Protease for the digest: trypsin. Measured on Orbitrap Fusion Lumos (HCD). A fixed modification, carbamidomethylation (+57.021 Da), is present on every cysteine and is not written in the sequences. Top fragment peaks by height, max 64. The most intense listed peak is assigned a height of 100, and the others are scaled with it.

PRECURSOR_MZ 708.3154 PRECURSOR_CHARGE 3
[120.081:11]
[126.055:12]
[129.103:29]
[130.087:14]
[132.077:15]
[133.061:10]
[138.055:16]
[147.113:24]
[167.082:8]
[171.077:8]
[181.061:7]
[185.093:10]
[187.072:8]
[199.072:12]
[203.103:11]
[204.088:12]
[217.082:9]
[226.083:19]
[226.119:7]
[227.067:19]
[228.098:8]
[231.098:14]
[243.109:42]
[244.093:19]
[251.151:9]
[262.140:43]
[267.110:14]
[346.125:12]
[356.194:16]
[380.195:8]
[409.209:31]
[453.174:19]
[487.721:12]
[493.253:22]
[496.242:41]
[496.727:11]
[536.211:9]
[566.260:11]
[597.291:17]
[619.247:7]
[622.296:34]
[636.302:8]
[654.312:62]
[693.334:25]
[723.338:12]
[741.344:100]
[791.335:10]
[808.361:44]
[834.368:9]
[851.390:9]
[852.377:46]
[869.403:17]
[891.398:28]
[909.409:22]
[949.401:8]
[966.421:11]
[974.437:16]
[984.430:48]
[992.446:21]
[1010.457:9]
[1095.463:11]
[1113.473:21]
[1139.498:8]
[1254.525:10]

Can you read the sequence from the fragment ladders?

Charge 3+ and m/z 708.3154 put the neutral mass of the precursor at 2121.924 Da.

From the C-terminus, the y series, with water plus one proton (19.018) as its origin:
y1 147.113: +128.095 = K
y2 262.140: +115.027 = D
y3 409.209: +147.069 = F
y4 496.242: +87.033 = S
y5 597.291: +101.049 = T
y6 654.312: +57.021 = G
y7 741.344: +87.032 = S
y8 869.403: +128.059 = Q
y9 984.430: +115.027 = D
y10 1113.473: +129.043 = E
From: last y ion; to: whole peptide (MH+); difference: 1009.46 = residues left unassigned

b series, N-terminal end first, starting from the mass of a proton (1.007):
b2 243.109: +242.102 = a gap that could be N + Q
b3 356.194: +113.085 = L/I
b4 493.253: +137.059 = H
b5 622.296: +129.043 = E
b6 693.334: +71.038 = A
b7 808.361: +115.027 = D
b8 909.409: +101.048 = T
b9 1010.457: +101.048 = T
b10 1139.498: +129.041 = E
b11 1254.525: +115.027 = D

Combined: {242.102}LHEADTTEDQSGTSFDK. These steps give only the mass of each gap. I and L are not distinguished.

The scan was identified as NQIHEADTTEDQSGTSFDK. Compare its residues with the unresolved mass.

242.102 = NQ (calculated 242.102)
Calculated mass 2121.909 Da; observed 2121.924 Da.

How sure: 99%
Explained peaks: 120.081 immonium F; 129.103 y1-18; 130.087 y1-17; 147.113 y1; 185.093 int(TT-18); 187.072 int(AD); 199.072 int(DT-18); 203.103 int(TT); 217.082 int(DT); 226.083 b2-17; 231.098 int(TE); 243.109 b2; 244.093 int(DQ); 251.151 int(IH); 262.140 y2; 267.110 int(HE); 346.125 int(TED); 356.194 b3; 380.195 int(IHE); 409.209 y3; 453.174 int(HEAD); 493.253 b4; 496.242 y4; 496.727 b9-18^2+; 597.291 y5; 622.296 b5; 636.302 y6-18; 654.312 y6; 693.334 b6; 723.338 y7-18; 741.344 y7; 791.335 b7-17; 808.361 b7; 851.390 y8-18; 852.377 y8-17; 869.403 y8; 891.398 b8-18; 909.409 b8; 966.421 y9-18; 984.430 y9; 992.446 b9-18; 1010.457 b9; 1095.463 y10-18; 1113.473 y10; 1139.498 b10; 1254.525 b11